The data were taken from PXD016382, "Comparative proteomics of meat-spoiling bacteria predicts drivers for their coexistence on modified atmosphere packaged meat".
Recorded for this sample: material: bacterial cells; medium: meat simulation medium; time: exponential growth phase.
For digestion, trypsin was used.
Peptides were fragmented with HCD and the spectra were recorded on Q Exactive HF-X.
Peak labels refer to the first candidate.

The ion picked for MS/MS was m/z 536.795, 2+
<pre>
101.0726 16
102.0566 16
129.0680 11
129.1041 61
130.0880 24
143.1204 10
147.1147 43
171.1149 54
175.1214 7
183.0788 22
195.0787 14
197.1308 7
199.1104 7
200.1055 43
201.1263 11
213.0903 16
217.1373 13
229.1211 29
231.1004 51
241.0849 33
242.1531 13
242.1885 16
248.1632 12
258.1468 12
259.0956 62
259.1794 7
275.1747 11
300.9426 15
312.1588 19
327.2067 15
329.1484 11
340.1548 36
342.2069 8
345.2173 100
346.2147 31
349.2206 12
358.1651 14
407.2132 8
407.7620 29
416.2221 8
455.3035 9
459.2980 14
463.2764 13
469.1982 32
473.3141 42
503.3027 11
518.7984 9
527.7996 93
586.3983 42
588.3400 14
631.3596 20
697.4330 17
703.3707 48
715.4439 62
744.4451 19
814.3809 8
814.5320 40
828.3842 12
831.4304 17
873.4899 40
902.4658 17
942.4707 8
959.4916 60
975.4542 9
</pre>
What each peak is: [(129.10, "y1-H2O"), (959.49, "y9"), (171.11, "b2"), (703.37, "y6"), (147.11, "y1"), (340.15, "internal-DEL-H2O"), (346.21, "y3"), (130.09, "y1-NH3"), (902.47, "y8"), (831.43, "y7"), (101.07, "Q immonium"), (102.06, "E immonium"), (459.30, "y4"), (588.34, "y5"), (358.17, "internal-DEL"), (242.15, "b3"), (258.15, "y2-NH3"), (275.17, "y2"), (143.12, "a2"), (416.22, "y7^2+"), (942.47, "y9-NH3"), (407.21, "y7-H2O^2+")]
Peptide matches: {"LGAQDELAQK": "very strong, 99%"}
Mods: none
Molecular formula: C45H77N13O17
Monoisotopic mass: 1071.5560 Da
Matched intensity: 34%
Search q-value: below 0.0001
Neutral mass: 1071.575 Da